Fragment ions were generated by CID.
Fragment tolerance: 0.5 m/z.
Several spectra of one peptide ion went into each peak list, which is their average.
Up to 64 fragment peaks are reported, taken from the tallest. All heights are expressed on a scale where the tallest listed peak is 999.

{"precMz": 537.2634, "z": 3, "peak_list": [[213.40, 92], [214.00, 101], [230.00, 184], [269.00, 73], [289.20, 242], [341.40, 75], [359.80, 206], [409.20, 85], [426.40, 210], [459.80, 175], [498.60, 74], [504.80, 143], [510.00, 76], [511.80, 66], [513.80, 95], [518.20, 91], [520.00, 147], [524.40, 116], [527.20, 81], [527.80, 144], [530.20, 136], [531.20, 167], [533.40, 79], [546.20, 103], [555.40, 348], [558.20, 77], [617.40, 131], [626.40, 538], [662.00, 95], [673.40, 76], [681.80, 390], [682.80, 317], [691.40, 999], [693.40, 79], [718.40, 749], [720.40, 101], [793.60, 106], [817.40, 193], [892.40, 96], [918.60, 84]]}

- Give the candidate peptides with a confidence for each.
  TKEWFTVYEHNR (confidence 99%)

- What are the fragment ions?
  214.00 [y3++] | 230.00 [b2] | 289.20 [y2] | 341.40 [b3-H2O] | 359.80 [y5++] | 409.20 [y6++ or y3-NH3] | 426.40 [y3] | 459.80 [y7++] | 524.40 [y8-H2O++] | 527.20 [b4-H2O] | 533.40 [y8++] | 555.40 [y4] | 617.40 [y9-H2O++] | 626.40 [y9++] | 718.40 [y5] | 793.60 [b6] | 817.40 [y6] | 892.40 [b7] | 918.60 [y7]

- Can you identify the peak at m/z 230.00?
  m/z: 230.00 | Ion: b2 | Description: the first 2 residues (TK), charge 1+

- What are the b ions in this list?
  b2, b6 and b7.